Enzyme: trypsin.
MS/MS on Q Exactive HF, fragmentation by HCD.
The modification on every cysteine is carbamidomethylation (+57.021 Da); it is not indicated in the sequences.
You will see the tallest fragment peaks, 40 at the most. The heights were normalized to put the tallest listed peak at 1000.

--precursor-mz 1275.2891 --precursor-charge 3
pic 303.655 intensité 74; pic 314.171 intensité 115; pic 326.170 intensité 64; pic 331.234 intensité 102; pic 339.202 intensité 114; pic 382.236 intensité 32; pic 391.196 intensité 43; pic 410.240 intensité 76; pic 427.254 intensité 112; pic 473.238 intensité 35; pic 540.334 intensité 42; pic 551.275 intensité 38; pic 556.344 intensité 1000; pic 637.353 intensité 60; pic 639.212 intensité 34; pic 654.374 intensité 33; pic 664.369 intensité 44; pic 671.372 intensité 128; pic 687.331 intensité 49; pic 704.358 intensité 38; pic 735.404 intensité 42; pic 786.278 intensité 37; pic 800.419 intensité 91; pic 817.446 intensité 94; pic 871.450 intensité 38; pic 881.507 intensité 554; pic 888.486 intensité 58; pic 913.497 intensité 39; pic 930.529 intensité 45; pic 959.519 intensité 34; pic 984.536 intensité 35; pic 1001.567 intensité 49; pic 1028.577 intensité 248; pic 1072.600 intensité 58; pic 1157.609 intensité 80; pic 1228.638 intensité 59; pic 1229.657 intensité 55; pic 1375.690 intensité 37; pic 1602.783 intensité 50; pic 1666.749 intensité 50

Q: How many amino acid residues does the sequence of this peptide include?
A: The peptide has 35 residues.

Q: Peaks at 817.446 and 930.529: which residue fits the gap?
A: The spacing comes out at 113.083. That corresponds to leucine or isoleucine (L/I), residue mass 113.084.

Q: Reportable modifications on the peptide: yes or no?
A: Yes, it bears oxidation on M23 and oxidation on M24.

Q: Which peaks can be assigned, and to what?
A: 331.234 is y3 +LAK | 556.344 is y5 +PQ | 671.372 is y6 +D | 881.507 is y8 +PL | 1028.577 is y9 +F | 1157.609 is y10 +E | 1375.690 is y12 +M[Oxidation]A | 314.171 is b3 +ALE | 427.254 is b4 +L | 540.334 is b5 +L | 654.374 is b6 +N | 817.446 is b7 +Y | 930.529 is b8 +L | 1001.567 is b9 +A | 1072.600 is b10 +A | 1602.783 is y15-64 | 637.353 is b6-17 | 800.419 is b7-17 | 913.497 is b8-17 | 984.536 is b9-17 | 326.170 is int PLD | 339.202 is int PQL | 391.196 is int LNY | 410.240 is int PQLA | 473.238 is int FPLD | 664.369 is int PLDPQL

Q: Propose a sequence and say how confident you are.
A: ALELLNYLAALNDDGDLTELGSM[Oxidation]M[Oxidation]AEFPLDPQLAK
Probability correct: 0.99